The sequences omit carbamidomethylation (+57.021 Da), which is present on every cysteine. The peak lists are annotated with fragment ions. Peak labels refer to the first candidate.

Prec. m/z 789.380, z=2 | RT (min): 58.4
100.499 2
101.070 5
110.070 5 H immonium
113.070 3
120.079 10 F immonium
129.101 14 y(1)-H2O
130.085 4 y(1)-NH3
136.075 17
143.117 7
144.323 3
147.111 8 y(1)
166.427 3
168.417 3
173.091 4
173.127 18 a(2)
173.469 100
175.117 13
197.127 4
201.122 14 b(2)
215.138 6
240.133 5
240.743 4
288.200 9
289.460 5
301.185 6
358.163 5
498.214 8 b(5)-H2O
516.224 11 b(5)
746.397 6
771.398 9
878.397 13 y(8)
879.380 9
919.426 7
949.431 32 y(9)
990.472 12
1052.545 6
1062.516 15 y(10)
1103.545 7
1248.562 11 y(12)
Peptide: SLEDAIASDTSGHFK
Certainty: 90%
Chemical formula: C67H104N18O26
Theoretical neutral mass: 1576.7369 Da
Matched intensity: 38%
Backbone bonds with an ion: 6 of 14
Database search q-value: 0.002
Protein: Annexin (ROHU_029528, A0A498LVS6)
Residues: 490-504

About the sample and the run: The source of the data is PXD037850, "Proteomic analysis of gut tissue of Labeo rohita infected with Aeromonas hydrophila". The sample derives from Labeo rohita. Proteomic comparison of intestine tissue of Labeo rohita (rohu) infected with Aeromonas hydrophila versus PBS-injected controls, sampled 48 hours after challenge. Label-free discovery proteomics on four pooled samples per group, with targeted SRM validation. Digestion of the proteins employed trypsin. Data were collected with HCD fragmentation on Orbitrap Fusion.